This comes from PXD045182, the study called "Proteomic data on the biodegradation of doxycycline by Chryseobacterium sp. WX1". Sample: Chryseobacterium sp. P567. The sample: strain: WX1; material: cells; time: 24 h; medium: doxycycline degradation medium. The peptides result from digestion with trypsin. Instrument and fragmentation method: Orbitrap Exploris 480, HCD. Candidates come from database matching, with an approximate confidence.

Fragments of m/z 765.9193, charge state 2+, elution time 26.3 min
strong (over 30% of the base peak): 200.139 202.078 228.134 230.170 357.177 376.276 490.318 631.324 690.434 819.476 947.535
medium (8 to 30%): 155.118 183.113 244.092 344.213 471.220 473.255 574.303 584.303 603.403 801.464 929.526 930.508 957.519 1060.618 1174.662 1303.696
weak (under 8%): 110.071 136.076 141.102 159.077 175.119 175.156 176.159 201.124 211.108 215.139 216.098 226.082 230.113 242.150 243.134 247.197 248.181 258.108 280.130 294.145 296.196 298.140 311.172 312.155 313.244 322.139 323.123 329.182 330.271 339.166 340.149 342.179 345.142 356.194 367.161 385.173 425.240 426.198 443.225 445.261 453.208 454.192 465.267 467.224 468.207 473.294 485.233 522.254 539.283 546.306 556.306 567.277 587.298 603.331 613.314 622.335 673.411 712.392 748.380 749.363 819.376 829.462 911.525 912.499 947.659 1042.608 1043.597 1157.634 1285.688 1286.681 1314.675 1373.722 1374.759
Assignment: NIENIQESLNK[TMT6plex], probability 0.99
Molecular formula: C62[13C]4H112N17[15N]O23
Calculated mass: 1529.8252 Da
Error: -0.8 ppm
Explained intensity: 72%
Precursor neutral mass: 1529.824 Da
Residues whose order the peaks leave open: N1-I2
Annotated peaks: 183.113 (int SL-H2O), 200.139 (a2), 201.124 (int SL), 211.108 (b2-NH3), 215.139 (int IE-CO), 216.098 (int EN-CO), 226.082 (int EN-H2O), 228.134 (b2), 230.113 (int QE-CO), 230.170 (intact tag), 242.150 (int IQ), 243.134 (int IE), 244.092 (int EN), 258.108 (int QE), 329.182 (a3), 339.166 (b3-H2O), 340.149 (b3-NH3), 345.142 (int QES), 356.194 (int NIQ), 357.177 (b3), 376.276 (y1), 443.225 (a4), 453.208 (b4-H2O), 454.192 (b4-NH3), 465.267 (y6-H2O²⁺), 471.220 (b4), 473.294 (y2-NH3), 485.233 (int ENIQ), 490.318 (y2), 556.306 (a5), 567.277 (b5-NH3), 584.303 (b5), 603.403 (y3), 673.411 (y4-NH3), 690.434 (y4), 801.464 (y5-H2O), 819.476 (y5), 929.526 (y6-H2O), 930.508 (y6-NH3), 947.535 (y6), 1042.608 (y7-H2O), 1043.597 (y7-NH3), 1060.618 (y7), 1157.634 (y8-NH3), 1174.662 (y8), 1285.688 (y9-H2O), 1286.681 (y9-NH3), 1303.696 (y9)